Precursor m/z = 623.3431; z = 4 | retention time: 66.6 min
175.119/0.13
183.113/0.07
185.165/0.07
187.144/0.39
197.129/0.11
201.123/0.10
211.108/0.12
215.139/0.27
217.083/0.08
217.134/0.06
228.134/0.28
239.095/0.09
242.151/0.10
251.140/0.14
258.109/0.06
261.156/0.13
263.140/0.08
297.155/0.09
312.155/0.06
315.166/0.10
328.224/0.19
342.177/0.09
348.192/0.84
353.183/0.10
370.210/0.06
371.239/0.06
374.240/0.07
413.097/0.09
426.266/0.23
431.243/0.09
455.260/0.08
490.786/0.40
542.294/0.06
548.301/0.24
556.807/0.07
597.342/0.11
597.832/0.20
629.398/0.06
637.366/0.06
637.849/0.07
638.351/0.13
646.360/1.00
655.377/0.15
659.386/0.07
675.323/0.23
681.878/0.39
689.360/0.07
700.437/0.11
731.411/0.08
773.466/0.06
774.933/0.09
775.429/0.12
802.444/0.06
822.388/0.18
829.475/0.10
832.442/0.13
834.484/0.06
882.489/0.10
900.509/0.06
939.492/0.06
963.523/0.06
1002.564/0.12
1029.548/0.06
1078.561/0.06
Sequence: TILVWDVDSVAPVDEGPIGRPVR, 99%
Mods: none; Molecular formula: C112H180N30O34; Theoretical neutral mass: 2489.3278 Da; Precursor error: +6.2 ppm; Explained intensity: 47%; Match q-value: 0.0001; Neutral mass: 2489.343 Da; Order not fixed by the main ion series: T1-I2, V4-W5, D6-V7, G16-R20, P21-V22
Annotation: y1 175.12; y3 371.24; y8++ 426.27; y9++ 490.79; y10++ 548.30; y11++ 597.83; y12++ 646.36; y12+++ 431.24; y13++ 681.88; y14++ 731.41; y15++ 774.93; y16++ 832.44; y18++ 939.49; b2 215.14; b3 328.22; y10-NH3 1078.56; y12-NH3++ 637.85; b2-H2O 197.13; a2 187.14; PVD internal 312.16; y15++ 13C 775.43

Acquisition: The digest was prepared with trypsin. Fragmentation | HCD.